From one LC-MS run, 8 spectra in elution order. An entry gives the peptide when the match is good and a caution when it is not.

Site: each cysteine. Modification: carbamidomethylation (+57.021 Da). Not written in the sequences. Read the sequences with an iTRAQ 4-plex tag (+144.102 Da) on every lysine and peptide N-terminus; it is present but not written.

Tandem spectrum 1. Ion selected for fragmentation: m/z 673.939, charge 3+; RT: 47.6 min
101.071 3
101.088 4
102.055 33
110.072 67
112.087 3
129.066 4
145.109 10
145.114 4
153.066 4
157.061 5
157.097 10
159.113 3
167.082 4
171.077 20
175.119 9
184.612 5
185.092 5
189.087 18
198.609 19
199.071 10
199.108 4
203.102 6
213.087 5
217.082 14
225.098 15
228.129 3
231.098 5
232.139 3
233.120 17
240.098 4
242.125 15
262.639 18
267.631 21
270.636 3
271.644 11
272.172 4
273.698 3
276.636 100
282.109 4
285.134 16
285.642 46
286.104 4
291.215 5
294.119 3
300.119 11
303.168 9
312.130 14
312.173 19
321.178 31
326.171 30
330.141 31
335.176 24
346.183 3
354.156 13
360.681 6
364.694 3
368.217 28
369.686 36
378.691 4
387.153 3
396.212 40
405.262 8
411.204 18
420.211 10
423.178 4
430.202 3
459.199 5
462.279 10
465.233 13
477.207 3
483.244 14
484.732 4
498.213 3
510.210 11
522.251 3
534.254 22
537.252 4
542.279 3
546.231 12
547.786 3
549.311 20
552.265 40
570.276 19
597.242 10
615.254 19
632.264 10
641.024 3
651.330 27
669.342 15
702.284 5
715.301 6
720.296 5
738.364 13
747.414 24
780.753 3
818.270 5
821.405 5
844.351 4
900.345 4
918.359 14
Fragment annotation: 276.636 -> b(5)-H2O++ | 110.072 -> imm. H | 285.642 -> b(5)++ | 396.212 -> b(3) | 552.265 -> b(5)-H2O | 369.686 -> b(7)-H2O++ | 102.055 -> imm. E | 330.141 -> y(3) | 326.171 -> b(6)-H2O++ | 368.217 -> a(3) | 651.330 -> b(6)-H2O | 335.176 -> b(6)++ | 171.077 -> ST-H2O internal | 570.276 -> b(5) | 198.609 -> b(3)++ | 189.087 -> ST internal | 233.120 -> b(4)-H2O++ | 285.134 -> FH internal | 242.125 -> b(4)++ | 669.342 -> b(6) | 225.098 -> HS internal | 312.130 -> y(3)-H2O | 483.244 -> b(4) | 217.082 -> ES internal | 465.233 -> b(4)-H2O | 738.364 -> b(7)-H2O | 546.231 -> y(5)-H3PO4 | 420.211 -> b(8)-H2O++ | 145.109 -> cleaved tag | 199.071 -> ES-H2O internal | 203.102 -> TE-CO internal | 231.098 -> TE internal | 459.199 -> y(4)-H2O | 720.296 -> y(7)-H3PO4 | 213.087 -> TE-H2O internal | 818.270 -> y(7) | 378.691 -> b(7)++ | 484.732 -> b(9)-H2O++ | 537.252 -> b(10)++ | 542.279 -> a(5) | 477.207 -> y(4)
Leading candidate: GGHSSVSTESESSS[Phospho]FHSS, tentative; GGHSSVSTESESS[Phospho]SFHSS, doubtful; GGHSSVSTESES[Phospho]SSFHSS, doubtful
These differ only in where the modification sits.
Protein match: C-X-C chemokine receptor type 4 (Cxcr4, P70658); Protein's organism: Mus musculus; Precursor neutral mass: 2018.795 Da

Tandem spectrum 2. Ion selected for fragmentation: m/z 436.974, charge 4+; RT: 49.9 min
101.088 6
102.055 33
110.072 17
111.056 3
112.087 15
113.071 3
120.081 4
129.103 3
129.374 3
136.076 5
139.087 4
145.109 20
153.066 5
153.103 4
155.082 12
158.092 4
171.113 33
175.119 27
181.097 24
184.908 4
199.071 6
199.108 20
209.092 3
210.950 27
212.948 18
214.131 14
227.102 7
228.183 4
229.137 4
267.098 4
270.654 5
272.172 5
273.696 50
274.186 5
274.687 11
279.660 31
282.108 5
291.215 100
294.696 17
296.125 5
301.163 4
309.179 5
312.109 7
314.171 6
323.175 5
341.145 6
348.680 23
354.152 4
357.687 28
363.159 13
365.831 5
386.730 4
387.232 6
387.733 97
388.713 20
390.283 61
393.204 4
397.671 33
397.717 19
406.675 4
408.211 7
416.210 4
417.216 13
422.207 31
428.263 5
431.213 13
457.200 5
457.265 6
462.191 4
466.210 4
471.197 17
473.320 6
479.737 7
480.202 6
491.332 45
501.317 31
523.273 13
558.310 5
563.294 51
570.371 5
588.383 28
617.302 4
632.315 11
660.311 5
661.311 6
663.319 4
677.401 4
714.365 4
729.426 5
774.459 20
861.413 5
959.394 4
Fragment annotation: 291.215 -> y(1) | 390.283 -> y(2) | 491.332 -> y(3) | 102.055 -> imm. E | 279.660 -> b(4)-H3PO4++ | 588.383 -> y(4) | 145.109 -> cleaved tag | 471.197 -> b(7)-H2O++ | 294.696 -> y(4)++ | 112.087 -> imm. R-NH3 | 431.213 -> b(7)-H3PO4++ | 363.159 -> b(5)-H2O++ | 479.737 -> b(8)-H3PO4++ | 480.202 -> b(7)++ | 457.265 -> b(3)-H3PO4 | 473.320 -> y(3)-H2O | 558.310 -> b(4)-H3PO4 | 570.371 -> y(4)-H2O | 274.186 -> y(1)-NH3 | 323.175 -> b(5)-H3PO4++ | 861.413 -> b(7)-H3PO4 | 959.394 -> b(7) | 406.675 -> b(6)-H2O++ | 229.137 -> b(3)-H3PO4++
Leading candidate: RSS[Phospho]TSSEPTPTVK, tentative; RS[Phospho]STSSEPTPTVK, doubtful; RSST[Phospho]SSEPTPTVK, doubtful
These differ only in where the modification sits.
Protein match: Cytospin-A (Specc1l, Q2KN98); Protein's organism: Mus musculus; Precursor neutral mass: 1743.867 Da

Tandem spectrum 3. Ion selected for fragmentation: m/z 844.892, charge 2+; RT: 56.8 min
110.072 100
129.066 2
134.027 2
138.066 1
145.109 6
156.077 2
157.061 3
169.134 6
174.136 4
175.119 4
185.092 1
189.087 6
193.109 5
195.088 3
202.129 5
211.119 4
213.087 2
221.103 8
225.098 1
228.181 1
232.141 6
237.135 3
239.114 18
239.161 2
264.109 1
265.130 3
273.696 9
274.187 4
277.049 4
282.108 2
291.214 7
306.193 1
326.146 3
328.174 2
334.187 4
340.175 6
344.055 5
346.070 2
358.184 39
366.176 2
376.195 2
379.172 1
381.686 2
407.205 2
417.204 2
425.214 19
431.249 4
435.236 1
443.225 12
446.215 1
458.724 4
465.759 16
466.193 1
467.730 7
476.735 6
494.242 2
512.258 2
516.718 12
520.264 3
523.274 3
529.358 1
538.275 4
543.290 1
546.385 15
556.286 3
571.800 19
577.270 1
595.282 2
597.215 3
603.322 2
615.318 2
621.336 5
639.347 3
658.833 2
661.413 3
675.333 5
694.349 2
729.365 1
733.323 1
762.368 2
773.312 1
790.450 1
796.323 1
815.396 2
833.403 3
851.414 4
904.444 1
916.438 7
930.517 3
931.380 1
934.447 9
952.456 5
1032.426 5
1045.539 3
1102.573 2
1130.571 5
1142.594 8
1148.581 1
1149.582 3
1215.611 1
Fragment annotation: 110.072 -> imm. H | 358.184 -> b(3)-H2O | 425.214 -> y(4)-H2O | 239.114 -> HT internal | 516.718 -> b(9)-H2O++ | 443.225 -> y(4) | 221.103 -> HT-H2O internal | 145.109 -> cleaved tag | 189.087 -> TS internal | 476.735 -> b(9)-H3PO4++ | 202.129 -> b(1) | 621.336 -> y(6)-H2O | 952.456 -> b(9)-H3PO4 | 1032.426 -> b(9)-H2O | 334.187 -> PVH internal | 174.136 -> a(1) | 851.414 -> b(8)-H3PO4 | 211.119 -> HT-CO internal | 326.146 -> HTS internal | 237.135 -> VH internal | 556.286 -> b(5)-H3PO4 | 639.347 -> y(6) | 376.195 -> b(3) | 185.092 -> SP internal | 466.193 -> b(8)-H2O++ | 931.380 -> b(8)-H2O | 1148.581 -> b(11)-H3PO4 | 773.312 -> b(6)-H2O | 435.236 -> TPVH internal | 1215.611 -> y(12)-H3PO4 | 225.098 -> HS internal
Leading candidate: GSSPT[Phospho]HSATPVHTSV, tentative; GSS[Phospho]PTHSATPVHTSV, doubtful; GSSPTHS[Phospho]ATPVHTSV, doubtful
These differ only in where the modification sits.
Protein match: Phosphatidylinositol-3-phosphate phosphatase MTMR1 (Mtmr1, Q9Z2C4); Protein's organism: Mus musculus; Precursor neutral mass: 1687.769 Da

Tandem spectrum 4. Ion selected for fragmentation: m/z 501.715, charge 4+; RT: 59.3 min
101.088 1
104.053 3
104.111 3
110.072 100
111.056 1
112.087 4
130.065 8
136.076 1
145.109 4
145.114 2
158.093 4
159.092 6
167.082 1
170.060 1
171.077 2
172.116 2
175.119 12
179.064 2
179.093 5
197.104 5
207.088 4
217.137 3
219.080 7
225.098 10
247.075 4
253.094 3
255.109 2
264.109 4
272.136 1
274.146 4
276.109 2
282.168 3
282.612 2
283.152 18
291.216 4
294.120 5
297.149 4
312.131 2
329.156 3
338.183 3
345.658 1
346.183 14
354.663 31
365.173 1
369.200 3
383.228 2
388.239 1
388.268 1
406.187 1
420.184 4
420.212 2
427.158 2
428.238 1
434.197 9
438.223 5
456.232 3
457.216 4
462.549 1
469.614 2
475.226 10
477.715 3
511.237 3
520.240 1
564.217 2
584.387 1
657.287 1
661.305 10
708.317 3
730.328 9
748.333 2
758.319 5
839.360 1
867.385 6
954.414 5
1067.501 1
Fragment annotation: 110.072 -> imm. H | 354.663 -> b(5)++ | 346.183 -> y(3) | 175.119 -> y(1) | 225.098 -> SH internal | 661.305 -> y(5) | 475.226 -> y(4) | 730.328 -> y(6)-H3PO4 | 434.197 -> y(7)-H3PO4++ | 219.080 -> DM-CO internal | 867.385 -> y(7)-H3PO4 | 159.092 -> imm. W | 294.120 -> SSH-H2O internal | 197.104 -> SH-CO internal | 954.414 -> y(8)-H3PO4 | 438.223 -> b(3)-H2O | 297.149 -> b(4)++ | 420.184 -> b(6)++ | 112.087 -> imm. R-NH3 | 145.109 -> cleaved tag | 207.088 -> SH-H2O internal | 158.093 -> y(1)-NH3 | 457.216 -> y(4)-H2O | 247.075 -> DM internal | 456.232 -> b(3) | 253.094 -> HD internal | 104.053 -> imm. M | 329.156 -> y(3)-NH3 | 369.200 -> b(2) | 511.237 -> b(8)-H2O++ | 282.168 -> b(1) | 338.183 -> LSH internal | 477.715 -> y(8)-H3PO4++ | 708.317 -> b(5) | 312.131 -> SSH internal | 427.158 -> SSHD internal | 1067.501 -> y(9)-H3PO4 | 345.658 -> b(5)-H2O++ | 520.240 -> b(8)++ | 657.287 -> y(11)-H3PO4++ | 272.136 -> y(2)-NH3 | 839.360 -> b(6) | 428.238 -> a(3)
Leading candidate: HSSHDMLSHS[Phospho]WEGNR, fairly confident
Modified residues: phosphorylation on S10; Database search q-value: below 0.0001; Protein match: Tight junction protein 2 (Tjp2, Q9Z0U1); Protein's organism: Mus musculus; Precursor neutral mass: 2002.831 Da

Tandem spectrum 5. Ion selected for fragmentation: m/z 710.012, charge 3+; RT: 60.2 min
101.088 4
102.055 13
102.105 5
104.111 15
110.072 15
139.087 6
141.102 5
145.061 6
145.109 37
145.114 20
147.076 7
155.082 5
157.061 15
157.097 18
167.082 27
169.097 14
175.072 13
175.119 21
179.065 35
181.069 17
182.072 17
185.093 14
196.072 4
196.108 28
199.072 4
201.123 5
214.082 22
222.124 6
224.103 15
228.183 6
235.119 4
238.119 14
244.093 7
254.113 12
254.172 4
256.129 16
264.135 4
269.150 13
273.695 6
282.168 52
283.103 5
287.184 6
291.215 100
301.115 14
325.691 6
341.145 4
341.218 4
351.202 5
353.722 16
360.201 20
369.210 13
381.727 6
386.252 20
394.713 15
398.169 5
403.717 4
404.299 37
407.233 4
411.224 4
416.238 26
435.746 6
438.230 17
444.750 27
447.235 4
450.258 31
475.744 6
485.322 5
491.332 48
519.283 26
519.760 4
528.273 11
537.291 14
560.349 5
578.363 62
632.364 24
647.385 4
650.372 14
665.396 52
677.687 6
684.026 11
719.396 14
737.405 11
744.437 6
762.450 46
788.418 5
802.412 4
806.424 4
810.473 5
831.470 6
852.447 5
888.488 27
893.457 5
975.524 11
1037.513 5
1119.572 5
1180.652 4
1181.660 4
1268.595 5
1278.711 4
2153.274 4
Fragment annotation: 291.215 -> y(1) | 578.363 -> y(4) | 282.168 -> b(1) | 665.396 -> y(5) | 491.332 -> y(3) | 762.450 -> y(6) | 404.299 -> y(2) | 145.109 -> cleaved tag | 450.258 -> b(3) | 888.488 -> y(8)-H3PO4 | 167.082 -> PS-H2O internal | 444.750 -> y(8)-H3PO4++ | 416.238 -> y(7)-H3PO4++ | 519.283 -> b(4)-H2O | 632.364 -> b(5)-H2O | 360.201 -> b(6)-H2O++ | 157.097 -> PS-CO internal | 256.129 -> PAS internal | 157.061 -> SS-H2O internal | 110.072 -> imm. H | 537.291 -> b(4) | 169.097 -> PA internal | 650.372 -> b(5) | 238.119 -> PAS-H2O internal | 185.093 -> PS internal | 719.396 -> b(6)-H2O | 369.210 -> b(6)++ | 175.072 -> SS internal | 269.150 -> b(4)++ | 528.273 -> b(10)++ | 975.524 -> y(9)-H3PO4 | 737.405 -> b(6) | 147.076 -> SS-CO internal | 325.691 -> b(5)++ | 381.727 -> y(6)++ | 145.061 -> SG internal | 475.744 -> b(9)-H2O++ | 831.470 -> y(7)-H3PO4 | 744.437 -> y(6)-H2O | 560.349 -> y(4)-H2O | 893.457 -> b(8)-H2O | 1119.572 -> y(11)-H3PO4 | 141.102 -> PA-CO internal | 1037.513 -> b(10)-H2O | 201.123 -> SL internal | 1268.595 -> b(13)-H3PO4 | 647.385 -> y(5)-H2O | 254.172 -> a(1) | 806.424 -> b(7)-H2O | 403.717 -> b(7)-H2O++ | 447.235 -> b(8)-H2O++
Leading candidate: HPASLSSSGSSGS[Phospho]PSSSIK, leaning; HPASLSS[Phospho]SGSSGSPSSSIK, doubtful
These differ only in where the modification sits.
Protein match: Protein TANC1 (Tanc1, Q0VGY8); Protein's organism: Mus musculus; Precursor neutral mass: 2127.014 Da

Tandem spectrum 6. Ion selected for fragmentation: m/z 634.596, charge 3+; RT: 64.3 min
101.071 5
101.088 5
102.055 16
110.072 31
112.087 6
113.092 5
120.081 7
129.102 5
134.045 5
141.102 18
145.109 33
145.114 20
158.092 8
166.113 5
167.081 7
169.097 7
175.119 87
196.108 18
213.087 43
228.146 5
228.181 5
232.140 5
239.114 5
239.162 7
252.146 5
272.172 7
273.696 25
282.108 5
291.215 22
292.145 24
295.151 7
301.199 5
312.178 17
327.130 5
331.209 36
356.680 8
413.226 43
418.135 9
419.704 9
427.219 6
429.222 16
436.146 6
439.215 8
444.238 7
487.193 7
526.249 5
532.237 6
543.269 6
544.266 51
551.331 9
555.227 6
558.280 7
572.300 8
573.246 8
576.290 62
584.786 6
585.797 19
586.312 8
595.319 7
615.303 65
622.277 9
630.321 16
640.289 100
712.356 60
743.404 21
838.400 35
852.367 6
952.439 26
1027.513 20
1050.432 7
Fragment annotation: 640.289 -> b(4) | 175.119 -> y(1) | 615.303 -> y(5) | 576.290 -> b(4)-CH4SO | 712.356 -> y(6) | 544.266 -> y(4) | 413.226 -> y(3) | 213.087 -> PD internal | 838.400 -> y(8)-H3PO4 | 145.109 -> cleaved tag | 110.072 -> imm. H | 952.439 -> y(9)-H3PO4 | 292.145 -> b(1) | 141.102 -> PA-CO internal | 312.178 -> y(2) | 419.704 -> y(8)-H3PO4++ | 622.277 -> b(4)-H2O | 439.215 -> b(2) | 356.680 -> y(6)++ | 158.092 -> y(1)-NH3 | 295.151 -> y(2)-NH3 | 120.081 -> imm. F | 169.097 -> PA internal | 852.367 -> b(6) | 112.087 -> imm. R-NH3 | 327.130 -> NPD internal | 526.249 -> b(3) | 239.114 -> TH internal
Leading candidate: M[Oxidation]FSNPDNGS[Phospho]PAMTHR, confident
Modified residues: oxidation on M1 and phosphorylation on S9; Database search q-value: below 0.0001; Protein match: Electrogenic sodium bicarbonate cotransporter 1 (Slc4a4, O88343); Protein's organism: Mus musculus; Precursor neutral mass: 1900.766 Da

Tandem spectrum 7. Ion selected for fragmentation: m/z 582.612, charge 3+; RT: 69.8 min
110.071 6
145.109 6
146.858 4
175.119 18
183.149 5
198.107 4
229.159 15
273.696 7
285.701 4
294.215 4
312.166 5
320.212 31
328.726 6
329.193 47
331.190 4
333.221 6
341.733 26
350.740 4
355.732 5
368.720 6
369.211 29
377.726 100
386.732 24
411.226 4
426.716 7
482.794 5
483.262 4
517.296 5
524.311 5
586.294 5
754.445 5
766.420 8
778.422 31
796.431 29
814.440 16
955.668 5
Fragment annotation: 377.726 -> b(5)-H3PO4++ | 329.193 -> y(3) | 320.212 -> b(4)-H3PO4++ | 796.431 -> y(8)-H3PO4 | 175.119 -> y(1) | 229.159 -> b(2)++ | 426.716 -> b(5)++ | 145.109 -> cleaved tag | 586.294 -> y(6)-H3PO4 | 312.166 -> y(3)-NH3 | 482.794 -> b(7)-H3PO4++ | 754.445 -> b(5)-H3PO4 | 285.701 -> b(3)++
Leading candidate: RRIS[Phospho]DPLTSS[Phospho]PGR, fairly confident; RRIS[Phospho]DPLTS[Phospho]SPGR, doubtful
These differ only in where the modification sits.
Modified residues: phosphorylation on S4 and phosphorylation on S10; Protein match: DNA replication licensing factor MCM2 (Mcm2, P97310); Protein's organism: Mus musculus; Precursor neutral mass: 1744.814 Da

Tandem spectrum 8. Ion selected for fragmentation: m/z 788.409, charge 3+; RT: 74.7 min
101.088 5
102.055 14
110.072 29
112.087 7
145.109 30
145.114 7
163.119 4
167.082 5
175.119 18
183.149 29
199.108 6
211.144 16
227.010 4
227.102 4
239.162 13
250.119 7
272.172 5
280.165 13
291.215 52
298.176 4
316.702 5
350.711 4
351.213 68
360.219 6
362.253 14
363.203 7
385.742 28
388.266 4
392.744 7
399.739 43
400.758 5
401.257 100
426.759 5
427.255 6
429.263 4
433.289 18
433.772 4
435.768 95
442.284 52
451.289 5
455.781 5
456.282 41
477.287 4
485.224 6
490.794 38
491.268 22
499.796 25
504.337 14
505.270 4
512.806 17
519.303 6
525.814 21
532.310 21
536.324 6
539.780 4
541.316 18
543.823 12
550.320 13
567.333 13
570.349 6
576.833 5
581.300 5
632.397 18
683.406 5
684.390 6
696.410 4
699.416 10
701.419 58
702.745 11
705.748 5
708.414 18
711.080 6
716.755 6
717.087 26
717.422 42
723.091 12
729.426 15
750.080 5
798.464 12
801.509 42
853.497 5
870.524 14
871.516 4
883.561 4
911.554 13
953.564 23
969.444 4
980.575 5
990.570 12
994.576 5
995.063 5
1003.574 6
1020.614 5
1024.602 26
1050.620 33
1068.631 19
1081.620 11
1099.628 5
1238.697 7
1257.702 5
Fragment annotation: 401.257 -> y(6)++ | 435.768 -> y(7)-H3PO4++ | 351.213 -> b(4)-H3PO4++ | 701.419 -> b(4)-H3PO4 | 291.215 -> y(1) | 399.739 -> b(5)-H3PO4++ | 801.509 -> y(6) | 456.282 -> b(6)-H3PO4++ | 145.109 -> cleaved tag | 183.149 -> PI-CO internal | 499.796 -> b(7)-H3PO4++ | 1068.631 -> y(9)-H3PO4 | 632.397 -> b(3) | 211.144 -> PI internal | 504.337 -> b(2) | 870.524 -> y(7)-H3PO4 | 280.165 -> PIS-H2O internal | 911.554 -> b(6)-H3PO4 | 550.320 -> b(8)-H3PO4++ | 798.464 -> b(5)-H3PO4 | 392.744 -> y(6)-NH3++ | 112.087 -> imm. R-NH3 | 199.108 -> TP internal | 1099.628 -> b(8)-H3PO4 | 316.702 -> b(3)++ | 505.270 -> b(6)++ | 298.176 -> PIS internal | 539.780 -> b(7)-H2O++
Leading candidate: SKQS[Phospho]PISTPTS[Phospho]PGSLRK, confident
Modified residues: phosphorylation on S4 and phosphorylation on S11; Protein match: Neuronal migration protein doublecortin (Dcx, O88809); Protein's organism: Mus musculus; Precursor neutral mass: 2362.205 Da

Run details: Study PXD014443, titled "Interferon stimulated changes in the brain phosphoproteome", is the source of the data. The specimen is from Mus musculus. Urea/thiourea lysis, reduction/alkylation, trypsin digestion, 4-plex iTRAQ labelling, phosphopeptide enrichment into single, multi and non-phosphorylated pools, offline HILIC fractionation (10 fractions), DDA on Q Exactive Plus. Peptides were produced with trypsin as the protease.